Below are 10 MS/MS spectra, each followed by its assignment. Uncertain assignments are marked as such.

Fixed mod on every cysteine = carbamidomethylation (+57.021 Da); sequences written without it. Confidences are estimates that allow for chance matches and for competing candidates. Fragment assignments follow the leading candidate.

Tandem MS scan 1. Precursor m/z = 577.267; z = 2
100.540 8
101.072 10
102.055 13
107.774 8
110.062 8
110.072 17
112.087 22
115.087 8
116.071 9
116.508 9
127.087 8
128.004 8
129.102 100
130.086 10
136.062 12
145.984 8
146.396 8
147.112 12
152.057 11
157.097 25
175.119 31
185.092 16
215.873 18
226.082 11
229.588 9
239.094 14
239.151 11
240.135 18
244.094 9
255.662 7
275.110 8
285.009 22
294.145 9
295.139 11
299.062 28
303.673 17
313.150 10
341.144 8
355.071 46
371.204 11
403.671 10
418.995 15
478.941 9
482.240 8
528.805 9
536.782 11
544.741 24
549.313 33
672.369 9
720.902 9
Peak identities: none made
Suggested sequence: unknown

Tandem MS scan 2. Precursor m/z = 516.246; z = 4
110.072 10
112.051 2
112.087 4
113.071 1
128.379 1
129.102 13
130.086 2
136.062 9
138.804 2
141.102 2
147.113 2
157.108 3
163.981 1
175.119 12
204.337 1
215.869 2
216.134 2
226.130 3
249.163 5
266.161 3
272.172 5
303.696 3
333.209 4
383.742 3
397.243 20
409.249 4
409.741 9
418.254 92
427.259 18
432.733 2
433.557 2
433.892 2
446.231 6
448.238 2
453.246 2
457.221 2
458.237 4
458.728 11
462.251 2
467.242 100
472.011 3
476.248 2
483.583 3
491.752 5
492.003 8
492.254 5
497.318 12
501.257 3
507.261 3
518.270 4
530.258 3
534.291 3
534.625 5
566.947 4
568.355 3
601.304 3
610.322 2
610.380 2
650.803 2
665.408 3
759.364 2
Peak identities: none made
Suggested sequence: no peptide assigned

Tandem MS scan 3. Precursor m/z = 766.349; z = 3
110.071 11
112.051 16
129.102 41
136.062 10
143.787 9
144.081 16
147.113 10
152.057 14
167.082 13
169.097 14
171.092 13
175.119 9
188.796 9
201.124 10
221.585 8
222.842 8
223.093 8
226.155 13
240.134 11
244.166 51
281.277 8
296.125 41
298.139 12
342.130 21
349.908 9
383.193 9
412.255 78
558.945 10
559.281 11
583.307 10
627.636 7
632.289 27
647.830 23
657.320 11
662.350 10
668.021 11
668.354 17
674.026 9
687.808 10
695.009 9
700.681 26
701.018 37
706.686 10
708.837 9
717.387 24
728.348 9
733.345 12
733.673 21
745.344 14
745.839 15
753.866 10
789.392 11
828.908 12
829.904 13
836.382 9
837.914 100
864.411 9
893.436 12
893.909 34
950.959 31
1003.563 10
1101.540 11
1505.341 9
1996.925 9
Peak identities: none made
Suggested sequence: no confident match

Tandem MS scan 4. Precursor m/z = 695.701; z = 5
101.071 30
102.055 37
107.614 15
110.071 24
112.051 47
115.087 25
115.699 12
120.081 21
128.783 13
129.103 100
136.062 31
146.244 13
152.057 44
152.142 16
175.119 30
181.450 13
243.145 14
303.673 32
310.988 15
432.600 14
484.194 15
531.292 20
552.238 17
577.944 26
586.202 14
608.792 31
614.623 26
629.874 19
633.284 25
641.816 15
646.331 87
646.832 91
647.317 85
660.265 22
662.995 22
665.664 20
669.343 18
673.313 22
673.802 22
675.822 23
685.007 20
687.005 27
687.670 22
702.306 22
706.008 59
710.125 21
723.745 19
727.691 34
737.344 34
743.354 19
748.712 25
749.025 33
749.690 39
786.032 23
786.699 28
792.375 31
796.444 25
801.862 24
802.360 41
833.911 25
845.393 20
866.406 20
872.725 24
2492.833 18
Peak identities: none made
Suggested sequence: no reliable match

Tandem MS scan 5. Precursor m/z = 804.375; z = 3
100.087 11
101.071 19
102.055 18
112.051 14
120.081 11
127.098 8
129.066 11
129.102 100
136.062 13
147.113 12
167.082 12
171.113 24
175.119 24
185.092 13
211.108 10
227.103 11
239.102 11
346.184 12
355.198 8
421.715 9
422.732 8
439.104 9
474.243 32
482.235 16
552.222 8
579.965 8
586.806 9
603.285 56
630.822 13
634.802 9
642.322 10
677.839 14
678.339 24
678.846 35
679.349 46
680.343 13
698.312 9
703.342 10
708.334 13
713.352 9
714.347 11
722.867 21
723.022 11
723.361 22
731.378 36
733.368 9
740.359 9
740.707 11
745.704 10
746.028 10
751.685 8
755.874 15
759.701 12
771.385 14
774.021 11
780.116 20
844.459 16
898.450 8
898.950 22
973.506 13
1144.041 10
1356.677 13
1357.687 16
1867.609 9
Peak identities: none made
Suggested sequence: unassigned

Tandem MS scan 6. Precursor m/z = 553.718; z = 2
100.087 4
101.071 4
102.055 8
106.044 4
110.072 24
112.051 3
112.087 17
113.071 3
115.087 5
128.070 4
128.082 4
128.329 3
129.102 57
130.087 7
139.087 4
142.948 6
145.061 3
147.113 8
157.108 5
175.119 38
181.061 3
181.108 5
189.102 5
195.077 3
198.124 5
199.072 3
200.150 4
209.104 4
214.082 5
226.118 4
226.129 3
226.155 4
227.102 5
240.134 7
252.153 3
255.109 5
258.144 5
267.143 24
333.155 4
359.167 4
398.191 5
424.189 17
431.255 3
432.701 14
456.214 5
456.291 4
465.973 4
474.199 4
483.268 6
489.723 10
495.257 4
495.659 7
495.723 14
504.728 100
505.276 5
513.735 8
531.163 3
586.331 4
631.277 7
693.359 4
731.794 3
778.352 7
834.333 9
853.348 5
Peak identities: 175.119 y_1+, 267.143 y_4++, 398.191 y_6++, 145.061 b_2+, 157.108 y_1-H2O+, 258.144 y_4-H2O++, 631.277 y_5-NH3+, 778.352 y_6-NH3+, 432.701 y_7-H3PO4++, 214.082 b_3-H3PO4+, 834.333 b_8-H3PO4+, 504.728 prec-H3PO4++, 359.167 internal DSR, 474.199 internal DSRD, 112.087 imm. R-NH3
Suggested sequence: SGS(ph)FDSRDR - 98%
Protein: Zinc finger CCCH domain-containing protein 13 (ZC3H13, Q5T200); Residues: 1290-1298

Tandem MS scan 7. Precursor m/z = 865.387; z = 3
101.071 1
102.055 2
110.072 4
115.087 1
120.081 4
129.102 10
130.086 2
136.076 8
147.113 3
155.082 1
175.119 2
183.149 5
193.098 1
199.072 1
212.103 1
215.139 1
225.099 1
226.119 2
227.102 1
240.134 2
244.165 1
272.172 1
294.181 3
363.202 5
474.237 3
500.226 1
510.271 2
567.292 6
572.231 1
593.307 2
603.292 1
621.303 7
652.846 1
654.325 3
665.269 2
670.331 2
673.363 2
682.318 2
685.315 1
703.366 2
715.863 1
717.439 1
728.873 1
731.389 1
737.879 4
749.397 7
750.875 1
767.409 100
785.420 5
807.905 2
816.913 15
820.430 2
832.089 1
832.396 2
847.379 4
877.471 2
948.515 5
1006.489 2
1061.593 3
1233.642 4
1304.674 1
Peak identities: none made
Suggested sequence: no peptide assigned

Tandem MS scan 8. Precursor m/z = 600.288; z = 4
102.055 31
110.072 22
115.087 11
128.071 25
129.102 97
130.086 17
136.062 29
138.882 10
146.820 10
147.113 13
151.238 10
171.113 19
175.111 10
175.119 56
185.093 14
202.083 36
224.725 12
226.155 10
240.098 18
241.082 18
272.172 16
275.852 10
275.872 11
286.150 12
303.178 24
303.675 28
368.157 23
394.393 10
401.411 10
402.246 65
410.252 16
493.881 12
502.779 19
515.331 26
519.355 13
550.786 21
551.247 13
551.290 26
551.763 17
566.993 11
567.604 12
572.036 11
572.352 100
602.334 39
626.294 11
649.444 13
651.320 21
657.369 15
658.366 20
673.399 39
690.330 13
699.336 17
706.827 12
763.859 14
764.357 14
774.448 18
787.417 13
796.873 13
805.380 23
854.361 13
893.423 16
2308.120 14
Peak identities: none made
Suggested sequence: no reliable match

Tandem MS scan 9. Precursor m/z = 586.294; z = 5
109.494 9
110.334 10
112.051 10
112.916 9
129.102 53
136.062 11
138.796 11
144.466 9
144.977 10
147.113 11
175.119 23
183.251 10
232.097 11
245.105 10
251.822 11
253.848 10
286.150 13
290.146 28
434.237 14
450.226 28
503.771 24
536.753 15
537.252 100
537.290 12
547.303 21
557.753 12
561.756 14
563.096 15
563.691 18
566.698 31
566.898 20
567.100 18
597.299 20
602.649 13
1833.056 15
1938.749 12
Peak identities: none made
Suggested sequence: no confident match

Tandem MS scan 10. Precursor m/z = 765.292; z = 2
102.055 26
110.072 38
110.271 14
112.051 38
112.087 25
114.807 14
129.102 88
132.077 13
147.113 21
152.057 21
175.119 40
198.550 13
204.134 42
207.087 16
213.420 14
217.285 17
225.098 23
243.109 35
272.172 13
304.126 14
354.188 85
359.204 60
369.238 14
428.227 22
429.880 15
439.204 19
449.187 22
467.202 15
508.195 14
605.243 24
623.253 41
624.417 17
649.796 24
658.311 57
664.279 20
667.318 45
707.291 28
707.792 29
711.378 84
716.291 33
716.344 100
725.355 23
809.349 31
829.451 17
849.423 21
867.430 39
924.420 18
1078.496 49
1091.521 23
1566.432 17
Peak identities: 175.119 y_1+, 359.204 y_3+, 809.349 y_7+, 243.109 b_2+, 467.202 b_4+, 428.227 y_4-H3PO4+, 508.195 y_4-H2O+, 711.378 y_7-H3PO4+, 225.098 b_2-H2O+, 449.187 b_4-H2O+, 623.253 b_6-H3PO4+, 439.204 a_4+, 110.072 imm. H, 112.087 imm. R-NH3
Suggested sequence: NQSHSS(ph)PSVS(ph)PSR - 60%; or NQSHS(ph)SPSVS(ph)PSR - 35%
Too few site-determining ions to place the modification firmly.
Protein: E3 ubiquitin-protein ligase RBBP6 (RBBP6, Q7Z6E9); Residues: 1690-1702

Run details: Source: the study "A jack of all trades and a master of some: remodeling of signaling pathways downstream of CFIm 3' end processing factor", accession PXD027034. Organism: Homo sapiens. Instrument for these spectra: Q Exactive HF.